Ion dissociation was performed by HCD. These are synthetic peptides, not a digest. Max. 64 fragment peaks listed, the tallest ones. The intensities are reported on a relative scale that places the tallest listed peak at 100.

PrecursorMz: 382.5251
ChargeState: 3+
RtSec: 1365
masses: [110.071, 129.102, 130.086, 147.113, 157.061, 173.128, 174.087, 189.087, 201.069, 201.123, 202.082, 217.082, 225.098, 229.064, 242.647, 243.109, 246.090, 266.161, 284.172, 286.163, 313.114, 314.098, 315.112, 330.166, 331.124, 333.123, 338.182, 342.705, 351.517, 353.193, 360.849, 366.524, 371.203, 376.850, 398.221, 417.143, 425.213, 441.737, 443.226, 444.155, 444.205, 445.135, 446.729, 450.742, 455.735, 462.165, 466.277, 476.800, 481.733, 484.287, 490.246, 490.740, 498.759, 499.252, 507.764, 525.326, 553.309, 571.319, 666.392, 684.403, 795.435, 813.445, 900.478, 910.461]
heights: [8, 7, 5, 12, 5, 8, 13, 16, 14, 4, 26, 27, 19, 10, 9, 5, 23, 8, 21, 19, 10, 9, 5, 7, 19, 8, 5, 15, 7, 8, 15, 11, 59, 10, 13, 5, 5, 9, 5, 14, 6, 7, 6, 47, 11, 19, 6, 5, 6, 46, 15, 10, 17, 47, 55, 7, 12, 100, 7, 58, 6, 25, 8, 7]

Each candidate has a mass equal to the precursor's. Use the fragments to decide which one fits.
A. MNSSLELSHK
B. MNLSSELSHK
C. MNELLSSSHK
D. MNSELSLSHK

D = MNSELSLSHK. The number of matched b and y ions is 11 for A, 9 for B, 7 for C and 16 for D.

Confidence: 99%
Matched peaks:
110.071 → Imm-H
129.102 → y1-H2O
130.086 → y1-NH3
147.113 → y1
173.128 → internal-LS-CO
174.087 → internal-NS-CO
189.087 → internal-SE-CO
201.123 → internal-LS
202.082 → internal-NS
217.082 → internal-SE
225.098 → internal-SH
229.064 → b2-NH3
242.647 → y4^2
246.090 → b2
266.161 → y2-H2O
284.172 → y2
286.163 → y5^2
313.114 → internal-NSE-H2O
315.112 → b3-H2O
330.166 → internal-SEL
331.124 → internal-NSE
333.123 → b3
338.182 → internal-LSH
342.705 → y6^2
353.193 → y3-H2O
371.203 → y3
376.850 → parent-NH3^3
398.221 → y7-H2O^2
425.213 → internal-SLSH
441.737 → y8-H2O^2
444.155 → b4-H2O
444.205 → internal-NSEL
445.135 → b4-NH3
450.742 → y8^2
462.165 → b4
466.277 → y4-H2O
484.287 → y4
498.759 → y9-H2O^2
499.252 → y9-NH3^2
507.764 → y9^2
553.309 → y5-H2O
571.319 → y5
666.392 → y6-H2O
684.403 → y6
795.435 → y7-H2O
813.445 → y7
900.478 → y8